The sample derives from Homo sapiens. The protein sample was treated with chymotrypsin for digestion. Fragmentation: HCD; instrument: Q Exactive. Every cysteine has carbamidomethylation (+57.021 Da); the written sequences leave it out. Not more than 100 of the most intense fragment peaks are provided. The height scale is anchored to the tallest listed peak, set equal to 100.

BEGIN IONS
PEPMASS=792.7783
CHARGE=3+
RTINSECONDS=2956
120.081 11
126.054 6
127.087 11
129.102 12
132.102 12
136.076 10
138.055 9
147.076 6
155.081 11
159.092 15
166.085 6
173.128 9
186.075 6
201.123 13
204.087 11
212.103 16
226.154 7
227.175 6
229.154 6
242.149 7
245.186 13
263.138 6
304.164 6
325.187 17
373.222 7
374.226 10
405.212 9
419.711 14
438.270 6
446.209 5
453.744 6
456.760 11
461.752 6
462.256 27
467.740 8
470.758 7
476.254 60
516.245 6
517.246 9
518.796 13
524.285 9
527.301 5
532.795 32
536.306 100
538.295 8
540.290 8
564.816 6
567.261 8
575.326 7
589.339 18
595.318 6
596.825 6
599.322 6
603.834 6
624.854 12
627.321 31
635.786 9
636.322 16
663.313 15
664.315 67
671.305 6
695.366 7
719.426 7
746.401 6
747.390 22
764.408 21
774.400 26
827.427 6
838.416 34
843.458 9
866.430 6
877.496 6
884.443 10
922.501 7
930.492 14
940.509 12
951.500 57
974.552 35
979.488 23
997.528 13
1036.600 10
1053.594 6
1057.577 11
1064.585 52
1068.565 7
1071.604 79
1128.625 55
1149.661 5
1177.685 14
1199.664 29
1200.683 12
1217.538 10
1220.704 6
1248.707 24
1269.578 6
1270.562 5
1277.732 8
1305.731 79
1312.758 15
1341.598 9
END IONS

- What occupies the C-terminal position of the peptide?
  Residue: leucine or isoleucine (L/I).

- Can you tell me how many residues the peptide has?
  Number of residues: 24.

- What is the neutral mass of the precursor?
  (m/z − 1.00728) × 3 = 2375.313 Da.

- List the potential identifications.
  AREGNVPNIIIAGPPGTGKTTSIL (confident, 99%)

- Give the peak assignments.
  127.087 = GP-CO internal, 132.102 = y1, 155.081 = GP internal, 173.128 = SI-CO internal, 201.123 = SI internal, 212.103 = PN internal, 227.175 = y2-H2O, 242.149 = IAG internal, 245.186 = y2, 325.187 = PNI internal, 419.711 = b8^2, 438.270 = PNII internal, 467.740 = b9-NH3^2, 476.254 = b9^2, 524.285 = b10-NH3^2, 527.301 = y11-H2O^2, 532.795 = b10^2, 536.306 = y11^2, 538.295 = PPGTGK internal, 564.816 = y12^2, 589.339 = b11^2, 599.322 = a6, 624.854 = b12^2, 627.321 = b6, 719.426 = y7, 838.416 = b8, 877.496 = y9, 951.500 = b9, 974.552 = y10, 1053.594 = y11-H2O, 1057.577 = b22-H2O^2, 1064.585 = b10, 1071.604 = y11, 1128.625 = y12, 1199.664 = y13, 1220.704 = a12, 1248.707 = b12, 1277.732 = a13, 1305.731 = b13

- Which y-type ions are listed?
  y1, y2, y7, y9, y10, y11, y12 and y13.

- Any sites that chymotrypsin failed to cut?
  None present.

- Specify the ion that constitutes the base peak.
  mz=536.306; ion=y11^2; description=the last 11 residues (PPGTGKTTSIL), charge 2+